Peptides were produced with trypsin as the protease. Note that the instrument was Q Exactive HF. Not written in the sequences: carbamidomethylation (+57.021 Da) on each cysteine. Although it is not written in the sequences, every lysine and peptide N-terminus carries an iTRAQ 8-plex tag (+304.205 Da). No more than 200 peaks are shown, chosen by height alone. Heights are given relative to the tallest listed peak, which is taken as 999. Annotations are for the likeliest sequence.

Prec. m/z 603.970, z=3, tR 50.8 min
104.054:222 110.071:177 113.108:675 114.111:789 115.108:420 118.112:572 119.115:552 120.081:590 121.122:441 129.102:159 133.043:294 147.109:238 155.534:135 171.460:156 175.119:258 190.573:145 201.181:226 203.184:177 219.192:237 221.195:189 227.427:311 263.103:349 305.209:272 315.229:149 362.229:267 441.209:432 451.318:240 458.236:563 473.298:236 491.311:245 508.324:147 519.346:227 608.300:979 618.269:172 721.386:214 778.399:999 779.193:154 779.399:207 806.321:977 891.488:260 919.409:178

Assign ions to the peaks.
175.119 (y1); 458.236 (y4); 618.269 (y5); 806.321 (y7); 919.409 (y8); 362.229 (b1); 608.300 (b3); 721.386 (b4); 778.399 (b5); 891.488 (b6); 441.209 (y4-NH3); 104.054 (imm(M)); 133.043 (imm(C(cam))); 113.108 (tag reporter); 114.111 (tag reporter); 115.108 (tag reporter); 118.112 (tag reporter); 119.115 (tag reporter); 121.122 (tag reporter); 779.399 (b5+i)

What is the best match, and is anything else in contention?
GMDLGLLGMCPGER
Confidence: firm
Runners-up: nothing close